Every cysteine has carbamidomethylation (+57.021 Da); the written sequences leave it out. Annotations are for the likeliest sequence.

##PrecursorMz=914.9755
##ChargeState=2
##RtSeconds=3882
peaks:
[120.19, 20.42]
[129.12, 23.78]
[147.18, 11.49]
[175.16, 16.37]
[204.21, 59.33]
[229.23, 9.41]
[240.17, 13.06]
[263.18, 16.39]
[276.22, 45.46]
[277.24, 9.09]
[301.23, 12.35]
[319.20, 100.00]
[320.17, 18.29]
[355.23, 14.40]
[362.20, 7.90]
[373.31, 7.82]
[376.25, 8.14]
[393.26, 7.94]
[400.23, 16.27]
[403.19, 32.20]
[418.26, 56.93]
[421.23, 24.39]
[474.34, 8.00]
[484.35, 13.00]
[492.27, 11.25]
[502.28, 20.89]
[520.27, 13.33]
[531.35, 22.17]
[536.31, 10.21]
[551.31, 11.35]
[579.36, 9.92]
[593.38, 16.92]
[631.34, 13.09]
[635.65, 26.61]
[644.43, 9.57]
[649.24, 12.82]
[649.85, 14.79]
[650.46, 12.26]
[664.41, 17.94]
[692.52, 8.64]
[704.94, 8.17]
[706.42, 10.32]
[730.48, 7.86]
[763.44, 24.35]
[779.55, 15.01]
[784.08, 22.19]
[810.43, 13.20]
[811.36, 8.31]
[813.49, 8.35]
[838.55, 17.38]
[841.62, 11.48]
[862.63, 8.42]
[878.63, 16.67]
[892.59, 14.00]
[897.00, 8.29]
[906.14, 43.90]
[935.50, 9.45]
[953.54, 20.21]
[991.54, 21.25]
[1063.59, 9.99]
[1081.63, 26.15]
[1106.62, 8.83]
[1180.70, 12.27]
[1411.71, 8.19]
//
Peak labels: 147.18: y1 +K; 204.21: y2 +G; 319.20: y3 +N(deam); 418.26: y4 +V; 531.35: y5 +I; 644.43: y6 +L; 838.55: y8 +GH; 953.54: y9 +D; 1081.63: y10 +K; 1180.70: y11 +V; 704.94: y13^2 +VE; 784.08: y15^2 +GT; 841.62: y16^2 +D; 263.18: b2 +FD; 320.17: b3 +G; 421.23: b4 +T; 520.27: b5 +V; 649.24: b6 +E; 991.54: b9 +VKD; 593.38: b11^2 +GH; 649.85: b12^2 +L; 1411.71: b13 +I; 706.42: b13^2; 813.49: b15^2 +VN(deam); 129.12: y1-H2O; 301.23: y3-H2O; 400.23: y4-H2O; 763.44: y7-H2O; 935.50: y9-H2O; 1063.59: y10-H2O; 403.19: b4-H2O; 502.28: b5-H2O; 631.34: b6-H2O; 730.48: b7-H2O; 393.26: a4; 492.27: a5; 906.14: prec-H2O^2
Suggested sequence: FDGTVEVKDGHLIVN(deam)GK
Reliability: secure
Modified residues: deamidation on N15 | Formula: C81H129N21O27 | Monoisotopic mass: 1827.9367 Da | Mass error: -0.1 ppm | Matched intensity: 68% | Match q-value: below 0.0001 | Neutral mass: 1827.936 Da

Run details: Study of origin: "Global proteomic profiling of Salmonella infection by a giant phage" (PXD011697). The analysed material came from Salmonella phage SPN3US. Sample details: material: cells; medium: M9CA medium with glucose. The protease here was trypsin. Acquired on Orbitrap Fusion Lumos. MS2 resolution: low (0.5 m/z tolerance).